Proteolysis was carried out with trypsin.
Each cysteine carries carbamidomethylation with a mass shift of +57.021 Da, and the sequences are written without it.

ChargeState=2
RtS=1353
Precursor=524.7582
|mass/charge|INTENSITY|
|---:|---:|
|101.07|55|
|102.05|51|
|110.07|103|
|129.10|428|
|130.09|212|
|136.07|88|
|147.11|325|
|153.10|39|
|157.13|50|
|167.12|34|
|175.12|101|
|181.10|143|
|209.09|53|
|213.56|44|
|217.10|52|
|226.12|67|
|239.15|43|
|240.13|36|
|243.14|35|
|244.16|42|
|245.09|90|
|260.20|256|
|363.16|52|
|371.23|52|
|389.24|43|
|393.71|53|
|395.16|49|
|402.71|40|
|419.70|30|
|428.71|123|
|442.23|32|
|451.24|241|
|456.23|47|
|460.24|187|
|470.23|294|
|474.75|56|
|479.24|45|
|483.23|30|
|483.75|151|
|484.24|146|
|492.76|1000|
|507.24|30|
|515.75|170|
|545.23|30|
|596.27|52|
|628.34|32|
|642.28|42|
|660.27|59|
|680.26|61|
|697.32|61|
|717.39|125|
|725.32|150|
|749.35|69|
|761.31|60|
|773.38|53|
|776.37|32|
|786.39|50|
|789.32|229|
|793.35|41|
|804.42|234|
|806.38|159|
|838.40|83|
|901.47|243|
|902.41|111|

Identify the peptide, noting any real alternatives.
  M[Oxidation]PSGRDELK	almost certain

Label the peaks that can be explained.
mz,ion
102.05,immonium E
129.10,y1-H2O
130.09,y1-NH3
147.11,y1
181.10,b2-CH4SO
217.10,a2
245.09,b2
260.20,y2
371.23,y3-H2O
389.24,y3
393.71,y7-H2O^2
395.16,b7^2
442.23,y8-H2O^2
451.24,y8^2
492.76,prec-CH4SO^2
515.75,prec-H2O^2
596.27,b6-CH4SO
642.28,internal PSGRDE
660.27,b6
717.39,y6
725.32,b7-CH4SO
789.32,b7
804.42,y7
838.40,b8-CH4SO
901.47,y8
902.41,b8

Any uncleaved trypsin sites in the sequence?
Yes, 1; the enzyme did not cut after R5.

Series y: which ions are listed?
y1, y2, y3, y6, y7 and y8.

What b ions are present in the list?
b2, b6, b7 and b8.

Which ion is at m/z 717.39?
That's y6 at m/z 717.39, in other words the last 6 residues (GRDELK), charge 1+.